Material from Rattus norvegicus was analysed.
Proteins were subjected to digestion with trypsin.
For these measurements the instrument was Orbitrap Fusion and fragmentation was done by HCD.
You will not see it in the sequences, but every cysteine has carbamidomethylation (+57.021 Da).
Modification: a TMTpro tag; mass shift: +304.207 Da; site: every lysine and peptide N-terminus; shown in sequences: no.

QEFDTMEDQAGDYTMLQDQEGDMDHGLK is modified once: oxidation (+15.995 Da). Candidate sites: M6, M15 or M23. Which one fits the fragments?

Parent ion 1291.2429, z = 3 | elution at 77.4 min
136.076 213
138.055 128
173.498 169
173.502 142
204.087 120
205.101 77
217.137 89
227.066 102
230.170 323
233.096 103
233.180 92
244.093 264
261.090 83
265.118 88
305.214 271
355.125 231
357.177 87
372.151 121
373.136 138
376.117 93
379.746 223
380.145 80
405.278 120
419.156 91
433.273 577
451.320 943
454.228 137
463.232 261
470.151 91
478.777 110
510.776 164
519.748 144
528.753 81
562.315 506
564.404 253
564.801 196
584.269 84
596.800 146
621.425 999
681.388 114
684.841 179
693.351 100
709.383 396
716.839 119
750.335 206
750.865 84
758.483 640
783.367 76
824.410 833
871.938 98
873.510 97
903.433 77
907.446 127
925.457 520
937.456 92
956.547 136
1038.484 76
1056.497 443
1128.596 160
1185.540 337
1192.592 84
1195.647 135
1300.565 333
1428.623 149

The answer is M23, corresponding to QEFDTMEDQAGDYTMLQDQEGDM[Oxidation]DHGLK. M23, not M15, is consistent with y6^2 at 510.776, y8^2 at 596.800 and y8 at 1192.592. ion(s): b6 at 1056.497, b7 at 1185.540 and b8 at 1300.565 | fits: M23 | does not fit: M6.

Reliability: secure
Fragment annotation: 136.076: imm(Y); 205.101: internal TM-CO; 233.096: internal TM; 244.093: internal DQ; 261.090: internal ME; 265.118: internal YT; 305.214: tag ion; 355.125: internal EDQ-H2O; 357.177: internal LQD; 372.151: internal QDQ; 373.136: internal EDQ; 376.117: internal MED; 379.746: y4^2; 380.145: internal DYT; 405.278: a1; 433.273: b1; 451.320: y1; 478.777: y6-CH4SO^2; 510.776: y6^2; 562.315: b2; 564.404: y2; 564.801: y8-CH4SO^2; 596.800: y8^2; 621.425: y3; 681.388: a3; 709.383: b3; 716.839: y10-NH3^2; 758.483: y4; 824.410: b4; 873.510: y5; 903.433: y13^2; 907.446: b5-H2O; 925.457: b5; 956.547: y6-CH4SO; 1038.484: b6-H2O; 1056.497: b6; 1128.596: y8-CH4SO; 1185.540: b7; 1192.592: y8; 1300.565: b8; 1428.623: b9